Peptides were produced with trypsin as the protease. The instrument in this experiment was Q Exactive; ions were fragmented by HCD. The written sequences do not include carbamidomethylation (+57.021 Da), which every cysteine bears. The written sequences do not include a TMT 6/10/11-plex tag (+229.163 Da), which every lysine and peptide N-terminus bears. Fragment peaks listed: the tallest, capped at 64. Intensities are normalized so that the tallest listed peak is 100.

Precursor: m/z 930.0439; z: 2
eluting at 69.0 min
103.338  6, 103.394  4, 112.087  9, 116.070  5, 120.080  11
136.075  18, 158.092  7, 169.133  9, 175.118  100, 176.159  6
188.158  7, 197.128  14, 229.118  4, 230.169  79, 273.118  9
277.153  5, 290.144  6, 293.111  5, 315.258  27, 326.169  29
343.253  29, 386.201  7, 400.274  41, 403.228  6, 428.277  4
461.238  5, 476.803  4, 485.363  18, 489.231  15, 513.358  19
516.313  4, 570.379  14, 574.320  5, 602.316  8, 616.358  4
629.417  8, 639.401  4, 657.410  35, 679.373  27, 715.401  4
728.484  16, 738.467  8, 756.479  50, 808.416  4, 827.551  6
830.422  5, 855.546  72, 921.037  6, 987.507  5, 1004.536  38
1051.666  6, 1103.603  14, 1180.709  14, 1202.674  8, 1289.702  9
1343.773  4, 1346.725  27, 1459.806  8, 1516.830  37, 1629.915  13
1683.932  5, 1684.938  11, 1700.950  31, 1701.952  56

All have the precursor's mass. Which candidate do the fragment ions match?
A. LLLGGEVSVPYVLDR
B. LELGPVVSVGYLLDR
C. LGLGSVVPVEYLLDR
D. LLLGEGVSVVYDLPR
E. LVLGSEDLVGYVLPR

Choice C (LGLGSVVPVEYLLDR). b and y ions matched in the spectrum: 5 for A, 9 for B, 23 for C, 3 for D and 3 for E.

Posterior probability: 0.99
What each peak is: imm R-NH3 (112.087); imm Y (136.075); y1-NH3 (158.092); int(VP-CO) (169.133); y1 (175.118); int(VP) (197.128); int(VE) (229.118); intact tag (230.169); y2-NH3 (273.118); int(YL) (277.153); y2 (290.144); int(EY) (293.111); a1 (315.258); int(PVE) (326.169); b1 (343.253); y3-NH3 (386.201); b2 (400.274); y3 (403.228); a3 (485.363); int(PVEY) (489.231); b3 (513.358); y4 (516.313); b4 (570.379); int(PVEYL) (602.316); a5 (629.417); b5-H2O (639.401); b5 (657.410); y5 (679.373); int(PVEYLL) (715.401); a6 (728.484); b6-H2O (738.467); b6 (756.479); y6 (808.416); a7 (827.551); b7 (855.546); precursor-H2O²⁺ (921.037); y8-NH3 (987.507); y8 (1004.536); b9 (1051.666); y9 (1103.603); b10 (1180.709); y10 (1202.674); y11 (1289.702); b11 (1343.773); y12 (1346.725); y13 (1459.806); y14 (1516.830)